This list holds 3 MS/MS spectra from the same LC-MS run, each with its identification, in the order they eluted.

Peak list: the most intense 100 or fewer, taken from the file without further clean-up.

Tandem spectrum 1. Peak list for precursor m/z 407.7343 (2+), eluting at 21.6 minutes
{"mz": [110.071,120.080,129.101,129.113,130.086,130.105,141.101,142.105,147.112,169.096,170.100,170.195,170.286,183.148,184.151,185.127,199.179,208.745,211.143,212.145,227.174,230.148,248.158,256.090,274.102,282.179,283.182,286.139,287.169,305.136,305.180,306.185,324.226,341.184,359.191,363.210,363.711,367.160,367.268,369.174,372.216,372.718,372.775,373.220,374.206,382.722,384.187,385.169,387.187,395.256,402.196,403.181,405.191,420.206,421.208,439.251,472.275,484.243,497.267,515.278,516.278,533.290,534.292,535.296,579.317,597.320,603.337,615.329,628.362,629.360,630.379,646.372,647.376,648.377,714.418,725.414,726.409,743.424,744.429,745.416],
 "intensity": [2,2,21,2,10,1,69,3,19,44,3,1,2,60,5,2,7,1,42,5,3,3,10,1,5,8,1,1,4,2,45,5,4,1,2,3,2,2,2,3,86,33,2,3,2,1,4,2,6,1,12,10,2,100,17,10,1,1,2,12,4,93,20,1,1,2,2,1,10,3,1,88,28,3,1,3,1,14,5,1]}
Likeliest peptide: APLIN(+0.98)GTK (near certain, 99%)
PTMs: deamidation on N5
Elemental formula: C36H63N9O12
Calculated mass: 813.4596 Da
Precursor error: -6.8 ppm
Cleavages seen: 7 of 7
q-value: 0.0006
Labelled peaks: 420.206 -> y4, 533.290 -> y5, 646.372 -> y6, 372.216 -> y7 2+, 141.101 -> a2, 183.148 -> internal PL-CO, 305.180 -> y3, 169.096 -> b2, 211.143 -> internal PL, 372.718 -> y7 2+ M+1, 647.376 -> y6 M+1, 129.101 -> y1-H2O, 534.292 -> y5 M+1, 147.112 -> y1, 421.208 -> y4 M+1, 743.424 -> y7, 402.196 -> y4-H2O, 515.278 -> y5-H2O, 248.158 -> y2, 403.181 -> y4-NH3, 439.251 -> internal PLIN(+0.98), 628.362 -> y6-H2O, 130.086 -> y1-NH3, 282.179 -> b3, 199.179 -> internal LI-CO, 387.187 -> internal IN(+0.98)GT, 744.429 -> y7 M+1, 184.151 -> internal PL-CO M+1, 274.102 -> internal N(+0.98)GT, 212.145 -> internal PL M+1, 306.185 -> y3 M+1, 287.169 -> y3-H2O, 324.226 -> internal PLI, 516.278 -> y5-H2O M+1, 373.220 -> y7 2+ M+2, 725.414 -> y7-H2O, 227.174 -> internal LI, 230.148 -> y2-H2O, 142.105 -> a2 M+1, 363.210 -> y7-H2O 2+, 170.100 -> b2 M+1, 648.377 -> y6 M+2, 629.360 -> y6-H2O M+1, 363.711 -> y7-H2O 2+ M+1, 597.320 -> internal PLIN(+0.98)GT, 256.090 -> internal N(+0.98)GT-H2O, 535.296 -> y5 M+2, 286.139 -> internal IN(+0.98)G, 130.105 -> y1-H2O M+1, 283.182 -> b3 M+1

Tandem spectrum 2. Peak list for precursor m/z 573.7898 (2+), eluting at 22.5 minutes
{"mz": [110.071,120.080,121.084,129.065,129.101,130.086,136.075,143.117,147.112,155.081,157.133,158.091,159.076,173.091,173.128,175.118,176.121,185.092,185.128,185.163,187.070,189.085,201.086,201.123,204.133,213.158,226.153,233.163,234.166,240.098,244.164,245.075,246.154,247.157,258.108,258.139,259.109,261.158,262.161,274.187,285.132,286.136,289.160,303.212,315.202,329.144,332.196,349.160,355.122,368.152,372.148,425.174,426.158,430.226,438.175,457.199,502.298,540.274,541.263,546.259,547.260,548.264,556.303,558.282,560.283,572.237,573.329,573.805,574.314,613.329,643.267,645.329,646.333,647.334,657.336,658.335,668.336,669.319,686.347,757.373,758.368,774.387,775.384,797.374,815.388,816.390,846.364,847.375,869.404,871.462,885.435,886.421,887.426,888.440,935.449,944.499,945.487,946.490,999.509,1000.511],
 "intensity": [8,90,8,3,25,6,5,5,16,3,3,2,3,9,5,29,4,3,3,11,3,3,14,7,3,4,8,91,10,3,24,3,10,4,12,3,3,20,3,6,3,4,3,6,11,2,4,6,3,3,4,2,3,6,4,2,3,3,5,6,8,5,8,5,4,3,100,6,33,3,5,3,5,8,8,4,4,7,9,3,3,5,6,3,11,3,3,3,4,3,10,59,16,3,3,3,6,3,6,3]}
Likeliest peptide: FIAEQQN(+0.98)APK (near certain, 99%)
PTMs: deamidation on N7
Elemental formula: C51H79N13O17
Calculated mass: 1145.5717 Da
Precursor error: -5.8 ppm
Cleavages seen: 9 of 9
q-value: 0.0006
Labelled peaks: 233.163 -> a2, 120.080 -> imm. F, 886.421 -> y8, 129.101 -> y1-H2O, 244.164 -> y2, 261.158 -> b2, 887.426 -> y8 M+1, 147.112 -> y1, 201.086 -> internal AE, 258.108 -> internal EQ, 315.202 -> y3, 815.388 -> y7, 234.166 -> a2 M+1, 686.347 -> y6, 173.091 -> internal AE-CO, 226.153 -> y2-H2O, 121.084 -> imm. F M+1, 669.319 -> y6-NH3, 430.226 -> y4, 130.086 -> y1-NH3, 999.509 -> y9, 541.263 -> y5-NH3, 558.282 -> y5, 332.196 -> b3, 869.404 -> y8-NH3, 372.148 -> internal QQN(+0.98), 816.390 -> y7 M+1, 157.133 -> internal IA-CO, 240.098 -> internal EQ-H2O, 159.076 -> internal N(+0.98)A-CO, 797.374 -> y7-H2O, 259.109 -> internal EQ M+1, 185.128 -> internal IA, 262.161 -> b2 M+1, 187.070 -> internal N(+0.98)A, 1000.511 -> y9 M+1, 457.199 -> internal AEQQ, 329.144 -> internal AEQ

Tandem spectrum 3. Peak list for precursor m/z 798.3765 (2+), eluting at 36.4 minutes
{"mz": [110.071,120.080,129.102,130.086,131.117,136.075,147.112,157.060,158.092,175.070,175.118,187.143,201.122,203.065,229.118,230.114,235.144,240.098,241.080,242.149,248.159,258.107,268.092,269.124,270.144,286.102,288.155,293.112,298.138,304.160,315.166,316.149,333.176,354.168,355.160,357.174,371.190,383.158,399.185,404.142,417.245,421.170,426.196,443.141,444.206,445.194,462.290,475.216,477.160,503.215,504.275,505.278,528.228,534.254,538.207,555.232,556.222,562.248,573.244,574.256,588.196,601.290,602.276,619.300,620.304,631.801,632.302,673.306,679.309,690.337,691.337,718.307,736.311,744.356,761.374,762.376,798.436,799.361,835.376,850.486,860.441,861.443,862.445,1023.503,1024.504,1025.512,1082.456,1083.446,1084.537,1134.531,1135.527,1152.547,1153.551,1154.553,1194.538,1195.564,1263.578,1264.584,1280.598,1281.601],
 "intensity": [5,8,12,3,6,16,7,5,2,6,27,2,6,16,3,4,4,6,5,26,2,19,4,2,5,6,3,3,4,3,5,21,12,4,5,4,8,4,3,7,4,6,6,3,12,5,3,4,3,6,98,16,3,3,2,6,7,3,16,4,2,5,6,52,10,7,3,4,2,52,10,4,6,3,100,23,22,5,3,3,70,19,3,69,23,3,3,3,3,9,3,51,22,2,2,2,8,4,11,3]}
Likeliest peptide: SDLQEYVAAN(+0.98)SLER (near certain, 99%)
PTMs: deamidation on N10
Elemental formula: C67H106N18O27
Calculated mass: 1594.7475 Da
Precursor error: -5.7 ppm
Cleavages seen: 12 of 13
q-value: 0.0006
Labelled peaks: 761.374 -> y7, 504.275 -> y4, 860.441 -> y8, 1023.503 -> y9, 619.300 -> y5, 690.337 -> y6, 1152.547 -> y10, 175.118 -> y1, 242.149 -> internal LQ, 1024.504 -> y9 M+1, 762.376 -> y7 M+1, 1153.551 -> y10 M+1, 316.149 -> b3, 861.443 -> y8 M+1, 258.107 -> internal QE, 505.278 -> y4 M+1, 203.065 -> b2, 573.244 -> b5, 136.075 -> imm. Y, 444.206 -> b4, 1280.598 -> y11, 691.337 -> y6 M+1, 620.304 -> y5 M+1, 1134.531 -> y10-H2O, 1263.578 -> y11-NH3, 371.190 -> internal LQE, 556.222 -> b5-NH3, 631.801 -> y11-H2O 2+, 421.170 -> internal QEY, 736.311 -> b6, 201.122 -> internal SL, 175.070 -> a2, 602.276 -> y5-NH3, 426.196 -> b4-H2O, 555.232 -> b5-H2O, 240.098 -> internal QE-H2O, 601.290 -> y5-H2O, 230.114 -> internal QE-CO, 417.245 -> y3, 673.306 -> y6-NH3, 357.174 -> internal DLQ, 298.138 -> b3-H2O, 1264.584 -> y11-NH3 M+1, 1281.601 -> y11 M+1, 288.155 -> a3, 229.118 -> internal DL, 304.160 -> y2, 632.302 -> y11-H2O 2+ M+1, 1025.512 -> y9 M+2, 1135.527 -> y10-H2O M+1, 293.112 -> internal EY, 862.445 -> y8 M+2, 835.376 -> b7, 534.254 -> internal LQEY, 158.092 -> y1-NH3, 1154.553 -> y10 M+2

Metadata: Protease used: trypsin. Fragmentation: HCD; instrument: Orbitrap Exploris 480.